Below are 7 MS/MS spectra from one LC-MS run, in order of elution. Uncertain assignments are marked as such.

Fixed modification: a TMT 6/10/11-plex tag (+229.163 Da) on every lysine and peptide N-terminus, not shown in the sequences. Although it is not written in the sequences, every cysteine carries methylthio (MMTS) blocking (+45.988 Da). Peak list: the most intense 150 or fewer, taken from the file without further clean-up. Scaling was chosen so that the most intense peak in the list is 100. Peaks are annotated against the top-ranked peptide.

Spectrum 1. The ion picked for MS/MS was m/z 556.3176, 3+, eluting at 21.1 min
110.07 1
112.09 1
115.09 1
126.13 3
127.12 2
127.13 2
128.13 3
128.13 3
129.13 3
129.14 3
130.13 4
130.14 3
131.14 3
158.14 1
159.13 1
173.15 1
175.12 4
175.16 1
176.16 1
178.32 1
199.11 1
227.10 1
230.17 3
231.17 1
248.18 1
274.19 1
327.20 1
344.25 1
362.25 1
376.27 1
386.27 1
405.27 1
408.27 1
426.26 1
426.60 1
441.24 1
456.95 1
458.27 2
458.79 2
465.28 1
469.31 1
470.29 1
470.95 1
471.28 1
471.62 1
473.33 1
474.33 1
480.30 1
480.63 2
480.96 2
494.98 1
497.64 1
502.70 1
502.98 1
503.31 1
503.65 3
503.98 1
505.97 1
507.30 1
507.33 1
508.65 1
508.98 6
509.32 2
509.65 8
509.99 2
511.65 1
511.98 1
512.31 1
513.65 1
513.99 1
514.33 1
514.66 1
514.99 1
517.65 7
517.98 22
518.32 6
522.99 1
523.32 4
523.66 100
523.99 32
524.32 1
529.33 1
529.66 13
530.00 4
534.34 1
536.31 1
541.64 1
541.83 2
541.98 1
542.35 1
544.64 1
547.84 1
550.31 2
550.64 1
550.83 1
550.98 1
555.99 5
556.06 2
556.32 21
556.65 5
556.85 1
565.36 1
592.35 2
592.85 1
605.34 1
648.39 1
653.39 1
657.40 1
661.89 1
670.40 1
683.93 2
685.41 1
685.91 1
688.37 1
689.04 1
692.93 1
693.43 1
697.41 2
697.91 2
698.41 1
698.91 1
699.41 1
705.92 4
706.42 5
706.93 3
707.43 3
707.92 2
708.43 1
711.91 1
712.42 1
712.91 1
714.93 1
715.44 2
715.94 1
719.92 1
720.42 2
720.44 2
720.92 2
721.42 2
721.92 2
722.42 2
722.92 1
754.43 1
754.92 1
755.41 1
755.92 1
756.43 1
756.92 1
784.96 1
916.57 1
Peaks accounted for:
175.12 → y1
274.19 → y2
458.27 → y4
408.27 → y5 2+
916.57 → y6
458.79 → y6 2+
386.27 → b1
605.34 → b6 2+
441.24 → y4-NH3
541.83 → y8-H3PO4 2+
592.35 → y9-H3PO4 2+
469.31 → b2-H2O
470.29 → b2-NH3
653.39 → b4-H3PO4
327.20 → b4-H3PO4 2+
754.43 → b5-H3PO4
648.39 → b8-H3PO4 2+
688.37 → b8-H2O 2+
523.66 → p-H3PO4 3+
550.31 → p-H2O 3+
556.32 → p 3+
199.11 → int(TP)
112.09 → imm. R-NH3
230.17 → whole tag
126.13 → reporter ion
127.12 → reporter ion
127.13 → reporter ion
128.13 → reporter ion
128.13 → reporter ion
129.13 → reporter ion
129.14 → reporter ion
130.13 → reporter ion
130.14 → reporter ion
131.14 → reporter ion
231.17 → whole tag 13C
523.99 → p-H3PO4 3+ 13C
524.32 → p-H3PO4 3+ 13C2
556.65 → p 3+ 13C
592.85 → y9-H3PO4 2+ 13C
Leading candidate: RTPS(ph)TKPSVR, moderate; RT(ph)PSTKPSVR, very low
These differ only in where the modification sits.

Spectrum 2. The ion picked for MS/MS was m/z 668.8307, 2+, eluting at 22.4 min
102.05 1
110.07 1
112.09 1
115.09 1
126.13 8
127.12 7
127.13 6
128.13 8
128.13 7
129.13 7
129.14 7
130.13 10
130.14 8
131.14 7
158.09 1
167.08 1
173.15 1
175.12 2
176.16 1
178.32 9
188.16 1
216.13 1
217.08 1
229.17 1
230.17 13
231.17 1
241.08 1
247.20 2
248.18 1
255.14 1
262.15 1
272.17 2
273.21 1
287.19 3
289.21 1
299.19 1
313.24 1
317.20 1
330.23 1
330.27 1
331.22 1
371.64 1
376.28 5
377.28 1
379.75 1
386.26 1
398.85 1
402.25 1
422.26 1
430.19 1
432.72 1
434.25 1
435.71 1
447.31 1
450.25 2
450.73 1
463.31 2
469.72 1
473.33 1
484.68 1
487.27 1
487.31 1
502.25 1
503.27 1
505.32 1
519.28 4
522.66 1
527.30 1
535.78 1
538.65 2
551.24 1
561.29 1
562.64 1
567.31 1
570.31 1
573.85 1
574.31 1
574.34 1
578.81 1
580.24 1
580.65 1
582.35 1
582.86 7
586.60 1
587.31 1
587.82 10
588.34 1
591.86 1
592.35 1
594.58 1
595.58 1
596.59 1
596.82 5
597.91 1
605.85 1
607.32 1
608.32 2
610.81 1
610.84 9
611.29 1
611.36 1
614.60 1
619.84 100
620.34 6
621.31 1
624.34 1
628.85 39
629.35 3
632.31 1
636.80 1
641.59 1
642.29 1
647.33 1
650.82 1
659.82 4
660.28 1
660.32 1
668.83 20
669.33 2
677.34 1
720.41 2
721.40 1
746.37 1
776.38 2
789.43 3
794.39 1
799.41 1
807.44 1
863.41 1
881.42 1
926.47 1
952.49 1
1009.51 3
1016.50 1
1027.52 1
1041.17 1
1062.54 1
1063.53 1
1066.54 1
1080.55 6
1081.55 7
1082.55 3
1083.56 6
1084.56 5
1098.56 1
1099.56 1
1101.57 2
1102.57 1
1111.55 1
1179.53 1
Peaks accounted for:
376.28 → y1
463.31 → y2
592.35 → y3
720.41 → y4
287.19 → b1
450.25 → b2
574.34 → y3-H2O
789.43 → y5-H3PO4
952.49 → y6-H3PO4
519.28 → b3-H3PO4
647.33 → b4-H3PO4
776.38 → b5-H3PO4
863.41 → b6-H3PO4
422.26 → a2
619.84 → p-H3PO4 2+
659.82 → p-H2O 2+
668.83 → p 2+
217.08 → int(ES)
102.05 → imm. E
230.17 → whole tag
126.13 → reporter ion
127.12 → reporter ion
127.13 → reporter ion
128.13 → reporter ion
128.13 → reporter ion
129.13 → reporter ion
129.14 → reporter ion
130.13 → reporter ion
130.14 → reporter ion
131.14 → reporter ion
231.17 → whole tag 13C
377.28 → y1 13C
620.34 → p-H3PO4 2+ 13C
660.32 → p-H2O 2+ 13C
669.33 → p 2+ 13C
Leading candidate: GYS(ph)QESK, very high
Mass error: -0.7 ppm
Matched intensity: 56%

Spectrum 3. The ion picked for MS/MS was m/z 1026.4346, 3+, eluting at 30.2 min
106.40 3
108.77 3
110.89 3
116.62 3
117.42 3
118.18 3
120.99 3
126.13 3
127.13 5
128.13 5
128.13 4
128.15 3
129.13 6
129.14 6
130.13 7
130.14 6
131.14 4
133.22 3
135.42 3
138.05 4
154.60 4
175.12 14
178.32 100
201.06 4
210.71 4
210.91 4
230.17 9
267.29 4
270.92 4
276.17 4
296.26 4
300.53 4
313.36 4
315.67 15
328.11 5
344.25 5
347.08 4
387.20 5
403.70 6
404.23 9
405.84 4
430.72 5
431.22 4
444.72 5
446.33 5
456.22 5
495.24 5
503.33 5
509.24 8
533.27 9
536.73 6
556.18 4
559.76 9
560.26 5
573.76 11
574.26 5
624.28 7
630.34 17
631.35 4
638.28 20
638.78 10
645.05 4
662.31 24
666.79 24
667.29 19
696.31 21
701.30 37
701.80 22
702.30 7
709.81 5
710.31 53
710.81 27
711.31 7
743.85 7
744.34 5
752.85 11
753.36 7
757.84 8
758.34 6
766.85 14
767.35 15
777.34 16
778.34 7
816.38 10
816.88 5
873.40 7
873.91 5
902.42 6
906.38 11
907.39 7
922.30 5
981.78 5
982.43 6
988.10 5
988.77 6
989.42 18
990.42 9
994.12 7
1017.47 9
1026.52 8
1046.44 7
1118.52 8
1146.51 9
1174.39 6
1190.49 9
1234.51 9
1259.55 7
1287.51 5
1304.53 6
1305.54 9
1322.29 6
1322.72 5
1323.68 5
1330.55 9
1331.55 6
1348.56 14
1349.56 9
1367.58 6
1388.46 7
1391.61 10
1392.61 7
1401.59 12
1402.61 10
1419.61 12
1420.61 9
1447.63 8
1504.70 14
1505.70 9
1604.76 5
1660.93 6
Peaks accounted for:
175.12 → y1
276.17 → y2
404.23 → y3
533.27 → y4
662.31 → y5
777.34 → y6
906.38 → y7
630.34 → b3
315.67 → b3 2+
444.72 → b5 2+
1017.47 → b6
509.24 → b6 2+
1146.51 → b7
573.76 → b7 2+
638.28 → b8 2+
666.79 → b9 2+
1419.61 → b10
710.31 → b10 2+
766.85 → b11 2+
816.38 → b12 2+
873.40 → b13 2+
387.20 → y3-NH3
989.42 → y8-H3PO4
1234.51 → y11-H3PO4
1348.56 → y12-H3PO4
1447.63 → y13-H3PO4
701.30 → b10-H2O 2+
757.84 → b11-H2O 2+
1118.52 → a7
1391.61 → a10
230.17 → whole tag
126.13 → reporter ion
127.13 → reporter ion
128.13 → reporter ion
128.13 → reporter ion
129.13 → reporter ion
129.14 → reporter ion
130.13 → reporter ion
130.14 → reporter ion
131.14 → reporter ion
574.26 → b7 2+ 13C
631.35 → b3 13C
638.78 → b8 2+ 13C
667.29 → b9 2+ 13C
701.80 → b10-H2O 2+ 13C
702.30 → b10-H2O 2+ 13C2
710.81 → b10 2+ 13C
711.31 → b10 2+ 13C2
758.34 → b11-H2O 2+ 13C
767.35 → b11 2+ 13C
778.34 → y6 13C
816.88 → b12 2+ 13C
873.91 → b13 2+ 13C
907.39 → y7 13C
990.42 → y8-H3PO4 13C
1349.56 → y12-H3PO4 13C
1392.61 → a10 13C
1420.61 → b10 13C
Leading candidate: REDEEEEEGSIVNGSTT(ph)EDEEQTR, moderate; REDEEEEEGSIVNGS(ph)TTEDEEQTR, very low; REDEEEEEGSIVNGST(ph)TEDEEQTR, very low
These differ only in where the modification sits.

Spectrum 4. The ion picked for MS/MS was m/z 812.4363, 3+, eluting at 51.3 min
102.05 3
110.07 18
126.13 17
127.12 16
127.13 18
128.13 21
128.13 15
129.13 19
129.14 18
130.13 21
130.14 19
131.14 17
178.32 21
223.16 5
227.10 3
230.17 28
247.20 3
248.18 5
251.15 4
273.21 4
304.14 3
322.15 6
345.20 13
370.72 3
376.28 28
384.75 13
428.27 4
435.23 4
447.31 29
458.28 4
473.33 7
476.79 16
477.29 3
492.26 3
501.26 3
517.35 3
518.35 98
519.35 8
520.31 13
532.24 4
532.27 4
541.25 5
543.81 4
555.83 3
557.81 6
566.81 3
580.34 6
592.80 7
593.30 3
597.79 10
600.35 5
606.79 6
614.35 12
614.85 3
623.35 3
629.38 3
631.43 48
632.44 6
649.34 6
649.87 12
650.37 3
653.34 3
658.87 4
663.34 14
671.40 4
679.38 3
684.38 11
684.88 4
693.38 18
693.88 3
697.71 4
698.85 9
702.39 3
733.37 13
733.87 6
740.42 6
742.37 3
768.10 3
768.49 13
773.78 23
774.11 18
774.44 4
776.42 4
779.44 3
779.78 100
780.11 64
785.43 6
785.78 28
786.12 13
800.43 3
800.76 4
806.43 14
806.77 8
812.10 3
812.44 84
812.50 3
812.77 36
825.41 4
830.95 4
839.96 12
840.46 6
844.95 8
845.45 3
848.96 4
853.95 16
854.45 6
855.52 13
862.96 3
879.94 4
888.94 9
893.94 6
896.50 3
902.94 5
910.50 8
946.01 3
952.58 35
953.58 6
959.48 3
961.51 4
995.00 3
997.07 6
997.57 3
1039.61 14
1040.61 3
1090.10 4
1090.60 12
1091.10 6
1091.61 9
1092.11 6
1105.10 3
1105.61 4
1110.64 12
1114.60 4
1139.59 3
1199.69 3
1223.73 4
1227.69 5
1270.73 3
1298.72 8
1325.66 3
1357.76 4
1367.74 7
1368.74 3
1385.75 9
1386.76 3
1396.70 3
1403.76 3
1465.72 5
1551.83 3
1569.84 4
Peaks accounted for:
376.28 → y1
447.31 → y2
518.35 → y3
631.43 → y4
768.49 → y5
384.75 → y5 2+
855.52 → y6
428.27 → y6 2+
952.58 → y7
476.79 → y7 2+
1039.61 → y8
520.31 → y8 2+
1110.64 → y9
555.83 → y9 2+
1223.73 → y10
697.71 → y18 3+
345.20 → b1
458.28 → b2
671.40 → b4
606.79 → b9 2+
1325.66 → b10
663.34 → b10 2+
1396.70 → b11
698.85 → b11 2+
742.37 → b12 2+
902.94 → b15 2+
959.48 → b16 2+
995.00 → b17 2+
997.07 → y18-H3PO4 2+
740.42 → b5-H3PO4
370.72 → b5-H3PO4 2+
501.26 → b8-H3PO4 2+
541.25 → b8-H2O 2+
1114.60 → b9-H3PO4
557.81 → b9-H3PO4 2+
597.79 → b9-H2O 2+
1227.69 → b10-H3PO4
614.35 → b10-H3PO4 2+
1298.72 → b11-H3PO4
649.87 → b11-H3PO4 2+
1385.75 → b12-H3PO4
1465.72 → b12-H2O
693.38 → b12-H3PO4 2+
733.37 → b12-H2O 2+
1569.84 → b14-H3PO4
785.43 → b14-H3PO4 2+
825.41 → b14-H2O 2+
853.95 → b15-H3PO4 2+
893.94 → b15-H2O 2+
910.50 → b16-H3PO4 2+
946.01 → b17-H3PO4 2+
779.78 → p-H3PO4 3+
806.43 → p-H2O 3+
812.44 → p 3+
223.16 → int(HI-CO)
251.15 → int(HI)
304.14 → int(PSH-H2O)
322.15 → int(PSH)
435.23 → int(PSHI)
110.07 → imm. H
230.17 → whole tag
126.13 → reporter ion
127.12 → reporter ion
127.13 → reporter ion
128.13 → reporter ion
128.13 → reporter ion
129.13 → reporter ion
129.14 → reporter ion
130.13 → reporter ion
130.14 → reporter ion
131.14 → reporter ion
477.29 → y7 2+ 13C
519.35 → y3 13C
614.85 → b10-H3PO4 2+ 13C
632.44 → y4 13C
650.37 → b11-H3PO4 2+ 13C
693.88 → b12-H3PO4 2+ 13C
733.87 → b12-H2O 2+ 13C
780.11 → p-H3PO4 3+ 13C
806.77 → p-H2O 3+ 13C
812.77 → p 3+ 13C
854.45 → b15-H3PO4 2+ 13C
953.58 → y7 13C
997.57 → y18-H3PO4 2+ 13C
1040.61 → y8 13C
1386.76 → b12-H3PO4 13C
Leading candidate: DLGRS(ph)SSSLLASPSHIAAK, moderate; DLGRSSS(ph)SLLASPSHIAAK, very low; DLGRSS(ph)SSLLASPSHIAAK, very low
These differ only in where the modification sits.

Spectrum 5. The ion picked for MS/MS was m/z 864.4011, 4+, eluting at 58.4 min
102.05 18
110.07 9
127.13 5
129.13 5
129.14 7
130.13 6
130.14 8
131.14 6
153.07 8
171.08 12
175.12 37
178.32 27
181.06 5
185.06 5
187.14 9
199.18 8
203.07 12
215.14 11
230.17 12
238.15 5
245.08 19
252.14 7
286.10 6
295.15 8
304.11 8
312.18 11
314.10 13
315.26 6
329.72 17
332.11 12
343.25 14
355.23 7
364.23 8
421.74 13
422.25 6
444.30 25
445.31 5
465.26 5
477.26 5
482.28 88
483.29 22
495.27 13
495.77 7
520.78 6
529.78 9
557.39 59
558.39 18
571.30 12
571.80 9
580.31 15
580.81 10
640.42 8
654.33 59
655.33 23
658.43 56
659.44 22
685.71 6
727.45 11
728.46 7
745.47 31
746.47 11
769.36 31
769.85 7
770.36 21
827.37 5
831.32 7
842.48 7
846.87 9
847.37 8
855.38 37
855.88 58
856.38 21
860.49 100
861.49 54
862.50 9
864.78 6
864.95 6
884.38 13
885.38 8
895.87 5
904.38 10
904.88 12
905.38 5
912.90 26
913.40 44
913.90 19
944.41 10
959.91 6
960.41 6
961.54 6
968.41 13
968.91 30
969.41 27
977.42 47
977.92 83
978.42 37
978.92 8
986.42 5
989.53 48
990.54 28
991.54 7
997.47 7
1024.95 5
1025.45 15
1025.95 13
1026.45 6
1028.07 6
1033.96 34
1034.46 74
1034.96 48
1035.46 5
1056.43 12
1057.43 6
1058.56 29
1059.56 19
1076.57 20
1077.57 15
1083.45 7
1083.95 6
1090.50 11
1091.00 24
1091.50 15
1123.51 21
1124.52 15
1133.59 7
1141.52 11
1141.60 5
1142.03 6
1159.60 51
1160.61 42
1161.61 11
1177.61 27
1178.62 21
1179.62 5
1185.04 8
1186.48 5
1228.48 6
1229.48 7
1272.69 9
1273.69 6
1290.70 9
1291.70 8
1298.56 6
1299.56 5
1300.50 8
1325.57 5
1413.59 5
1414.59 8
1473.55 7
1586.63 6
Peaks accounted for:
175.12 → y1
312.18 → y2
482.28 → y4
654.33 → y6
769.36 → y7
884.38 → y8
997.47 → y9
343.25 → b1
444.30 → b2
557.39 → b3
658.43 → b4
745.47 → b5
860.49 → b6
989.53 → b7
1076.57 → b8
1177.61 → b9
1290.70 → b10
295.15 → y2-NH3
465.26 → y4-NH3
1123.51 → y11-H3PO4
1325.57 → y13-H3PO4
855.38 → y17-H3PO4 2+
912.90 → y18-H3PO4 2+
977.42 → y19-H3PO4 2+
1033.96 → y20-H3PO4 2+
1090.50 → y21-H3PO4 2+
640.42 → b4-H2O
727.45 → b5-H2O
842.48 → b6-H2O
1058.56 → b8-H2O
1159.60 → b9-H2O
1272.69 → b10-H2O
315.26 → a1
961.54 → a7
185.06 → int(SD-H2O)
187.14 → int(TL-CO)
203.07 → int(SD)
215.14 → int(TL)
245.08 → int(DE)
286.10 → int(TSD-H2O)
304.11 → int(TSD)
314.10 → int(SDE-H2O)
332.11 → int(SDE)
102.05 → imm. E
110.07 → imm. H
230.17 → whole tag
127.13 → reporter ion
129.13 → reporter ion
129.14 → reporter ion
130.13 → reporter ion
130.14 → reporter ion
131.14 → reporter ion
445.31 → b2 13C
483.29 → y4 13C
558.39 → b3 13C
655.33 → y6 13C
659.44 → b4 13C
728.46 → b5-H2O 13C
746.47 → b5 13C
770.36 → y7 13C
855.88 → y17-H3PO4 2+ 13C
856.38 → y17-H3PO4 2+ 13C2
861.49 → b6 13C
862.50 → b6 13C2
885.38 → y8 13C
913.40 → y18-H3PO4 2+ 13C
913.90 → y18-H3PO4 2+ 13C2
977.92 → y19-H3PO4 2+ 13C
978.42 → y19-H3PO4 2+ 13C2
978.92 → y19-H3PO4 2+ 13C3
990.54 → b7 13C
991.54 → b7 13C2
1034.46 → y20-H3PO4 2+ 13C
1034.96 → y20-H3PO4 2+ 13C2
1035.46 → y20-H3PO4 2+ 13C3
1059.56 → b8-H2O 13C
1077.57 → b8 13C
1091.00 → y21-H3PO4 2+ 13C
1091.50 → y21-H3PO4 2+ 13C2
1124.52 → y11-H3PO4 13C
1160.61 → b9-H2O 13C
1161.61 → b9-H2O 13C2
1178.62 → b9 13C
1179.62 → b9 13C2
1273.69 → b10-H2O 13C
1291.70 → b10 13C
Leading candidate: LTLTSDESTLIEDGNGRSDGS(ph)LDDGDGIHR, low; LTLTSDESTLIEDGNGRS(ph)DGSLDDGDGIHR, low
These differ only in where the modification sits.

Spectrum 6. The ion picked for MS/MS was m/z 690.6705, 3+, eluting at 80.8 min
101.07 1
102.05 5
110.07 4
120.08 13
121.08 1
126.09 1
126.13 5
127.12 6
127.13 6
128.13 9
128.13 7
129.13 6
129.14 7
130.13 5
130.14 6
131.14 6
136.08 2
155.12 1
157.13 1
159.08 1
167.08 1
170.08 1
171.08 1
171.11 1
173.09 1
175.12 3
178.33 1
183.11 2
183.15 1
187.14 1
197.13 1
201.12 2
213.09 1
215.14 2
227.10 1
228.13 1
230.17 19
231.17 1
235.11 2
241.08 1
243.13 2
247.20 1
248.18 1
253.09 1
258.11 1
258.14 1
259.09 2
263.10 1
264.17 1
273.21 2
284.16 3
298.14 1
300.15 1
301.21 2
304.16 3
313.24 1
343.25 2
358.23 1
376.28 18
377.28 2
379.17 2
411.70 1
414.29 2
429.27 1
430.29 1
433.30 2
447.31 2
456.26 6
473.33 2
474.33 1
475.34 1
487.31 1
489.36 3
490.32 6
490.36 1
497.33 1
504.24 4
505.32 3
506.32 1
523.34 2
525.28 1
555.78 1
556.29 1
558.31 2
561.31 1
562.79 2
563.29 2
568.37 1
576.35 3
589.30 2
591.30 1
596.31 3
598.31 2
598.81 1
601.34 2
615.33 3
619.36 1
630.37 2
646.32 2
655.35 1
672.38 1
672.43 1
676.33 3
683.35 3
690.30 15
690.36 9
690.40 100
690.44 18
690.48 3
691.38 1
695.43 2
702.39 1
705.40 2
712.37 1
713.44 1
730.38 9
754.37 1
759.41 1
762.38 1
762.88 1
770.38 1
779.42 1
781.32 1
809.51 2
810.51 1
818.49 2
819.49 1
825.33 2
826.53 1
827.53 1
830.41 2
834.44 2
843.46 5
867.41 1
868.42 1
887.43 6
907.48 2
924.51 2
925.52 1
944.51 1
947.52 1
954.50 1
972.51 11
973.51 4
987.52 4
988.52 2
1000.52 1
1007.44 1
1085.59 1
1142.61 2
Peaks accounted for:
175.12 → y1
456.26 → y4
781.32 → y7
343.25 → b1
601.34 → b3
730.38 → b4
843.46 → b5
972.51 → b6
1085.59 → b7
1142.61 → b8
525.28 → y5-H3PO4
596.31 → y6-H3PO4
683.35 → y7-H3PO4
830.41 → y8-H3PO4
887.43 → y9-H3PO4
1000.52 → y10-H3PO4
712.37 → b4-H2O
954.50 → b6-H2O
702.39 → a4
944.51 → a6
300.15 → int(ELG)
102.05 → imm. E
120.08 → imm. F
230.17 → whole tag
126.13 → reporter ion
127.12 → reporter ion
127.13 → reporter ion
128.13 → reporter ion
128.13 → reporter ion
129.13 → reporter ion
129.14 → reporter ion
130.13 → reporter ion
130.14 → reporter ion
131.14 → reporter ion
121.08 → imm. F 13C
231.17 → whole tag 13C
973.51 → b6 13C
Leading candidate: LEEELELGFSAS(ph)PPSR, very high
Mass error: -1.2 ppm
Matched intensity: 34%

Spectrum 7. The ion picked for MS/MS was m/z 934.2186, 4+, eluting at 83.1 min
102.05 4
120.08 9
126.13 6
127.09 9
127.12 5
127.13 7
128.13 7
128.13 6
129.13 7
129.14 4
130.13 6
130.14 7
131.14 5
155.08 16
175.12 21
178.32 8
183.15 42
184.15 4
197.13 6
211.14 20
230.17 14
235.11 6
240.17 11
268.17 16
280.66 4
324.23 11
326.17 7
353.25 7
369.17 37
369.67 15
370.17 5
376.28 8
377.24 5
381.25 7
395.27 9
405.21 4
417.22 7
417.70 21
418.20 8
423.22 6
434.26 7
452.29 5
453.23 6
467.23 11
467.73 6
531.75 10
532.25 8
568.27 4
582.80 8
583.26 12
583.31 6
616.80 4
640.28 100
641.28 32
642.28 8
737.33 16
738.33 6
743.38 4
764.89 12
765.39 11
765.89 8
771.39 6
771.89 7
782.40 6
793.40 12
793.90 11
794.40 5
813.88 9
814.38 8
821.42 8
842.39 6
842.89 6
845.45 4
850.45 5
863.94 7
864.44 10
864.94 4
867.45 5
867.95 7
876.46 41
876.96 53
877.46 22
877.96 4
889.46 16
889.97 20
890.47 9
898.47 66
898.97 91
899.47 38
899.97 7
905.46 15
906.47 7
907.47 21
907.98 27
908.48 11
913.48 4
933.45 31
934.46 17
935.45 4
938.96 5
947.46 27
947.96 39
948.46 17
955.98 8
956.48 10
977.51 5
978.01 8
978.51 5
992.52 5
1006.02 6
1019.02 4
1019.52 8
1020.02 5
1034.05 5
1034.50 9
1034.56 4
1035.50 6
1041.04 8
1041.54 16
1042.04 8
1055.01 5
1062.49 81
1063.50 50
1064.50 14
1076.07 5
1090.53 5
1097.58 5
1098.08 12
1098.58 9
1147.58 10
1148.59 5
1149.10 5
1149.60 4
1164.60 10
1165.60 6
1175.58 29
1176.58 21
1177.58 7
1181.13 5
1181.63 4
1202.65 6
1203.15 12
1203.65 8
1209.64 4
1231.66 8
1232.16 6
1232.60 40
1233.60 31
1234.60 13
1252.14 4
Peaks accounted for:
175.12 → y1
405.21 → y3
568.27 → y4
782.40 → y6
1164.60 → y9
582.80 → y9 2+
813.88 → y13 2+
842.39 → y14 2+
947.46 → y16 2+
377.24 → b1
434.26 → b2
583.26 → b3
640.28 → b4
737.33 → b5
1062.49 → b8
1175.58 → b9
1232.60 → b10
1147.58 → y9-NH3
764.89 → y13-H3PO4 2+
793.40 → y14-H3PO4 2+
898.47 → y16-H3PO4 2+
955.98 → y17-H3PO4 2+
1041.04 → y19-H3PO4 2+
1097.58 → y20-H3PO4 2+
1202.65 → y22-H3PO4 2+
1034.50 → a8
268.17 → int(IGP)
324.23 → int(PIL)
326.17 → int(PVE)
381.25 → int(IGPI)
395.27 → int(PILA)
423.22 → int(PPVE)
102.05 → imm. E
120.08 → imm. F
230.17 → whole tag
126.13 → reporter ion
127.12 → reporter ion
127.13 → reporter ion
128.13 → reporter ion
128.13 → reporter ion
129.13 → reporter ion
129.14 → reporter ion
130.13 → reporter ion
130.14 → reporter ion
131.14 → reporter ion
583.31 → y9 2+ 13C
641.28 → b4 13C
642.28 → b4 13C2
738.33 → b5 13C
765.39 → y13-H3PO4 2+ 13C
765.89 → y13-H3PO4 2+ 13C2
793.90 → y14-H3PO4 2+ 13C
794.40 → y14-H3PO4 2+ 13C2
814.38 → y13 2+ 13C
842.89 → y14 2+ 13C
898.97 → y16-H3PO4 2+ 13C
899.47 → y16-H3PO4 2+ 13C2
899.97 → y16-H3PO4 2+ 13C3
947.96 → y16 2+ 13C
948.46 → y16 2+ 13C2
956.48 → y17-H3PO4 2+ 13C
1035.50 → a8 13C
1041.54 → y19-H3PO4 2+ 13C
1042.04 → y19-H3PO4 2+ 13C2
1063.50 → b8 13C
1064.50 → b8 13C2
1098.08 → y20-H3PO4 2+ 13C
1098.58 → y20-H3PO4 2+ 13C2
1148.59 → y9-NH3 13C
1149.60 → y9-NH3 13C2
1165.60 → y9 13C
1176.58 → b9 13C
1177.58 → b9 13C2
1203.15 → y22-H3PO4 2+ 13C
1203.65 → y22-H3PO4 2+ 13C2
1233.60 → b10 13C
1234.60 → b10 13C2
Leading candidate: FGCGPPVEIGPILAVDPLGPPTS(ph)PERLTYTER, high; FGCGPPVEIGPILAVDPLGPPT(ph)SPERLTYTER, very low
These differ only in where the modification sits.
Mass error: -1.2 ppm
Matched intensity: 61%

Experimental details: Organism of origin: Mus musculus. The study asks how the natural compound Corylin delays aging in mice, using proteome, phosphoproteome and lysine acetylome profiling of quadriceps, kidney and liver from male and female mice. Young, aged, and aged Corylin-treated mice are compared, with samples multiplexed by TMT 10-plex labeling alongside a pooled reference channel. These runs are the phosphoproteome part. The sample: strain: C57BL/6J; material: quadriceps muscle; extract: TiO2 phosphopeptide enrichment (acetyl-lysine flow-through); sex: female; mixed groups: young, aged, aged + Corylin, pooled reference. Proteins were digested with trypsin. Spectra from Orbitrap Fusion Lumos.